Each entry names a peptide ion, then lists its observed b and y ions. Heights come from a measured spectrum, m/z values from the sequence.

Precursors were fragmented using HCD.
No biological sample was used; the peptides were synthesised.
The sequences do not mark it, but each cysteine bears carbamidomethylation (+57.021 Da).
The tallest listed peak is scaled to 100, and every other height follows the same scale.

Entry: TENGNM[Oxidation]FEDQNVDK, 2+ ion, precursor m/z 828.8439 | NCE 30
147.113 [27] [y1]
231.098 [60] [b2]
262.140 [91] [y2]
345.140 [8] [b3]
361.208 [19] [y3]
402.162 [7] [b4]
475.251 [32] [y4]
516.205 [6] [b5]
603.310 [30] [y5]
663.240 [6] [b6]
713.799 [27] [y12++]
718.337 [59] [y6]
847.379 [68] [y7]
994.448 [100] [y8]
1141.483 [46] [y9]
1255.526 [22] [y10]
1312.547 [36] [y11]
1426.590 [19] [y12]

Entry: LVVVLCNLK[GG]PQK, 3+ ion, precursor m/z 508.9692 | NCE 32
147.113 [16] [y1]
213.160 [59] [b2]
275.171 [6] [y2]
312.228 [19] [b3]
372.224 [100] [y3]
411.297 [7] [b4]
501.263 [20] [y7++]
524.381 [2] [b5]
557.805 [24] [y8++]
607.340 [8] [y9++]
614.362 [35] [y4]
656.874 [7] [y10++]
727.446 [10] [y5]
798.454 [2] [b7]
841.489 [28] [y6]
1001.520 [36] [y7]
1114.604 [35] [y8]
1213.672 [5] [y9]

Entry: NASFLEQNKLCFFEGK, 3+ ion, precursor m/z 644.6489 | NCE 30
147.113 [22] [y1]
186.087 [51] [b2]
204.134 [31] [y2]
273.119 [11] [b3]
333.177 [15] [y3]
480.245 [16] [y4]
571.787 [3] [y9++]
627.314 [37] [y5]
635.816 [20] [y10++]
700.337 [39] [y11++]
756.879 [48] [y12++]
787.344 [23] [y6]
830.414 [45] [y13++]
873.930 [100] [y14++]
900.428 [27] [y7]
909.448 [9] [y15++]
1028.523 [9] [y8]
1142.566 [14] [y9]
1270.625 [4] [y10]

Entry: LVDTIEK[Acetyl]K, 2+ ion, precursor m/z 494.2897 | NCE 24
147.113 [3] [y1]
213.160 [30] [b2]
317.218 [7] [y2]
328.187 [6] [b3]
429.234 [3] [b4]
437.748 [2] [y7++]
446.261 [8] [y3]
559.345 [7] [y4]
660.393 [12] [y5]
775.420 [100] [y6]
874.488 [11] [y7]

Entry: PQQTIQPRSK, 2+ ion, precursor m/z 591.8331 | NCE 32
147.113 [10] [y1]
226.119 [61] [b2]
234.145 [7] [y2]
354.177 [30] [b3]
455.225 [15] [b4]
487.299 [45] [y4]
543.307 [15] [y9++]
615.357 [33] [y5]
696.367 [8] [b6]
728.441 [19] [y6]
829.489 [53] [y7]
957.548 [100] [y8]
1085.606 [18] [y9]

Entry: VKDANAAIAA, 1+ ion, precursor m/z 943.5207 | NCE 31
228.171 [10] [b2]
343.198 [10] [b3]
414.235 [16] [b4]
528.278 [22] [b5]
599.315 [46] [b6]
670.352 [100] [b7]
783.436 [97] [b8]
844.452 [4] [y9]
854.473 [37] [b9]

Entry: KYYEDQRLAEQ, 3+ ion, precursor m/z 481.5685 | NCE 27
147.076 [49] [y1]
276.119 [3] [y2]
292.166 [6] [b2]
347.156 [1] [y3]
455.229 [6] [b3]
492.233 [17] [b7++]
548.775 [17] [b8++]
584.293 [59] [b9++]
616.341 [3] [y5]
648.815 [100] [b10++]
699.298 [9] [b5]

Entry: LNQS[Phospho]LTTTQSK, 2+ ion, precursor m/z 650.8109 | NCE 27
147.113 [19] [y1]
228.134 [47] [b2]
234.145 [34] [y2]
356.193 [18] [b3]
362.203 [14] [y3]
463.251 [33] [y4]
537.247 [40] [y9++]
564.299 [61] [y5]
594.269 [36] [y10++]
665.346 [100] [y6]
778.430 [39] [y7]
945.429 [40] [y8]
1073.487 [11] [y9]

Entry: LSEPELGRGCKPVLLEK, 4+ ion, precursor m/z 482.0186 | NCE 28
147.113 [4] [y1]
201.123 [7] [b2]
276.155 [1] [y2]
349.726 [5] [y6++]
389.239 [1] [y3]
419.576 [1] [y11+++]
457.271 [2] [y12+++]
475.250 [2] [b13+++]
500.285 [1] [y13+++]
502.324 [2] [y4]
532.636 [100] [y14+++]
575.650 [1] [y15+++]
604.661 [11] [y16+++]
628.861 [5] [y11++]
669.345 [3] [b6]
685.403 [11] [y12++]
698.445 [7] [y6]
749.924 [10] [y13++]
798.451 [42] [y14++]

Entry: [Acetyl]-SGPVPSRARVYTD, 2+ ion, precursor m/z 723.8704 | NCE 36
235.092 [8] [y2]
284.124 [22] [b3]
383.193 [4] [b4]
398.156 [1] [y3]
475.762 [14] [b9++]
525.296 [2] [b10++]
532.778 [5] [y9++]
606.828 [4] [b11++]
630.838 [3] [y11++]
653.325 [1] [y5]
657.352 [8] [b12++]
659.349 [4] [y12++]
723.378 [5] [b7]
724.362 [100] [y6]
1064.548 [2] [y9]